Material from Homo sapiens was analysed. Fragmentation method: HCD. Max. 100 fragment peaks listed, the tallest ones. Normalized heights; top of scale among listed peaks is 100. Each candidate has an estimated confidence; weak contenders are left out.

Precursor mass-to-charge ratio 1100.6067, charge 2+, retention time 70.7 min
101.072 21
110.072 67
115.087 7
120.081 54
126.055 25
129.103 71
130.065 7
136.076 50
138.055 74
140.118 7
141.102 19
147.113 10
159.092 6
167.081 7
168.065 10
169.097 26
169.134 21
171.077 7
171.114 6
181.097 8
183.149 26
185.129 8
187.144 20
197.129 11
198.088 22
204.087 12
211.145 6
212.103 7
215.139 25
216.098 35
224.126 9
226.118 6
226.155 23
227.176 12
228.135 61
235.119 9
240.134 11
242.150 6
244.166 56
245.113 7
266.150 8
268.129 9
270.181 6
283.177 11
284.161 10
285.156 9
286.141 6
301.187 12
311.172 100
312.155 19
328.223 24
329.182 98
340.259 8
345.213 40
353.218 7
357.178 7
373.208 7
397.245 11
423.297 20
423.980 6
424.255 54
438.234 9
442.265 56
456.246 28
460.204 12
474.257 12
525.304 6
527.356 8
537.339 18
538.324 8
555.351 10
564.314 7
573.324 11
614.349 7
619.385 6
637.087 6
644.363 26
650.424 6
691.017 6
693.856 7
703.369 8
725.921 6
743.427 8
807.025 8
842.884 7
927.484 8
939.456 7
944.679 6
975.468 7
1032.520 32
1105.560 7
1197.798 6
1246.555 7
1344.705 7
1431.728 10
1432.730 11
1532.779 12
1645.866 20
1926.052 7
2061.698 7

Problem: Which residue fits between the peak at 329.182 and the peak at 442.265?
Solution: The peaks are 113.083 apart, matching leucine or isoleucine (L/I) with residue mass 113.084.

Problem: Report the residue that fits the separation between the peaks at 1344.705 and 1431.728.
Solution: The residue matching the gap of 87.023 is serine (S), residue mass 87.032.

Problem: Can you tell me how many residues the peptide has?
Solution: Peptide length = 21 residues.

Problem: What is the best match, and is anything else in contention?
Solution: LNTILLTSAQLSSDVAVETPK
Estimated confidence: very strong, 99%

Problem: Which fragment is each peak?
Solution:
| m/z | ion |
|---|---|
| 101.072 | immonium Q |
| 129.103 | y(1)-H2O |
| 147.113 | y(1) |
| 171.114 | internal VA |
| 187.144 | internal TI-CO |
| 197.129 | internal TI-H2O |
| 198.088 | internal NT-H2O |
| 215.139 | internal TI |
| 216.098 | internal NT |
| 226.155 | y(2)-H2O |
| 227.176 | internal IL |
| 228.135 | b(2) |
| 242.150 | internal QL |
| 244.166 | y(2) |
| 270.181 | internal VAV |
| 286.141 | internal DVA |
| 301.187 | a(3) |
| 311.172 | b(3)-H2O |
| 312.155 | b(3)-NH3 |
| 328.223 | internal TIL |
| 329.182 | b(3) |
| 340.259 | internal ILL |
| 345.213 | y(3) |
| 373.208 | internal LTSA |
| 424.255 | b(4)-H2O |
| 442.265 | b(4) |
| 456.246 | y(4)-H2O |
| 474.257 | y(4) |
| 527.356 | a(5) |
| 537.339 | b(5)-H2O |
| 538.324 | b(5)-NH3 |
| 555.351 | b(5) |
| 573.324 | y(5) |
| 644.363 | y(6) |
| 650.424 | b(6)-H2O |
| 743.427 | y(7) |
| 927.484 | y(9)-H2O |
| 1032.520 | y(10) |
| 1344.705 | y(13) |
| 1431.728 | y(14) |
| 1432.730 | y(14) isotope |
| 1532.779 | y(15) |
| 1645.866 | y(16) |

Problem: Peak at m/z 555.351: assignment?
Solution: m/z 555.351: b(5), the first 5 residues (LNTIL), charge 1+.

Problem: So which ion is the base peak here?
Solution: m/z 311.172 is assigned as b(3)-H2O, that is, the first 3 residues (LNT), charge 1+ after loss of water.